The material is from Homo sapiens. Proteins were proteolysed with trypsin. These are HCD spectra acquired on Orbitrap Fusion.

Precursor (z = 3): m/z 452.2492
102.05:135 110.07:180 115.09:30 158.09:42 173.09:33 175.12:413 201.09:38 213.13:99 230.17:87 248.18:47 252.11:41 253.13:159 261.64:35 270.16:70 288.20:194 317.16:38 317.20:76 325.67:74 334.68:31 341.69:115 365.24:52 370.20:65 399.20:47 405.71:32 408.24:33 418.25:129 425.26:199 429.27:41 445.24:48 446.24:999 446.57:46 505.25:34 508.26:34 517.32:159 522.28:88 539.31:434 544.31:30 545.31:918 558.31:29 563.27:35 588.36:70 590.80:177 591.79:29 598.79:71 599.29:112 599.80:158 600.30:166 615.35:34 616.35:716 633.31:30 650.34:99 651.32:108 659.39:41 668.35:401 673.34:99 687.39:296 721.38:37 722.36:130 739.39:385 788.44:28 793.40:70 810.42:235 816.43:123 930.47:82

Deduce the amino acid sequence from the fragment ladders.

The precursor appears at m/z 452.2492 with charge 3+; its neutral mass is 1353.726 Da.

In the y series, reading runs from the C-terminus and begins at water plus a proton (19.018):
y1 175.12: +156.10 = R
y2 288.20: +113.08 = L/I
y3 425.26: +137.06 = H
y4 539.31: +114.05 = N
y5 668.35: +129.04 = E
y6 739.39: +71.04 = A
y7 810.42: +71.03 = A
From the final y ion to the whole peptide (MH+): 544.31 = a gap of unknown composition

Stepping through the b ions from the N-terminus, beginning from a proton (1.007):
b1 317.20: +316.19 = S with the terminal +229.16
b2 446.24: +129.04 = E
b3 545.31: +99.07 = V
b4 616.35: +71.04 = A
b5 687.39: +71.04 = A
b6 816.43: +129.04 = E
b7 930.47: +114.04 = N
Delta mass, final b ion to full peptide (MH+ minus water): 406.25 = a gap of unknown composition

Answer: the peptide is (tmt)-SEVAAENHLR, with calculated mass 1353.720 Da. Note that the steps do not separate L from I.

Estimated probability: 99%
Fragment ions: 446.24: b2 | 545.31: b3 | 616.35: b4 | 539.31: y4 | 175.12: y1 | 668.35: y5 | 739.39: y6 | 687.39: b5 | 810.42: y7 | 425.26: y3 | 288.20: y2 | 110.07: immonium H | 517.32: a3 | 102.05: immonium E | 722.36: y6-NH3 | 418.25: a2 | 816.43: b6 | 651.32: y5-NH3 | 650.34: y5-H2O | 213.13: y3²⁺ | 522.28: y4-NH3 | 230.17: intact tag | 930.47: b7 | 317.20: b1 | 325.67: y5-H2O²⁺ | 588.36: a4 | 793.40: y7-NH3 | 270.16: y4²⁺ | 370.20: y6²⁺ | 446.57: parent-NH3³⁺ | 158.09: y1-NH3 | 252.11: int NH | 659.39: a5 | 201.09: int AE | 721.38: y6-H2O | 261.64: y4-NH3²⁺ | 408.24: y3-NH3 | 173.09: int AE-CO | 405.71: y7²⁺ | 334.68: y5²⁺ | 788.44: a6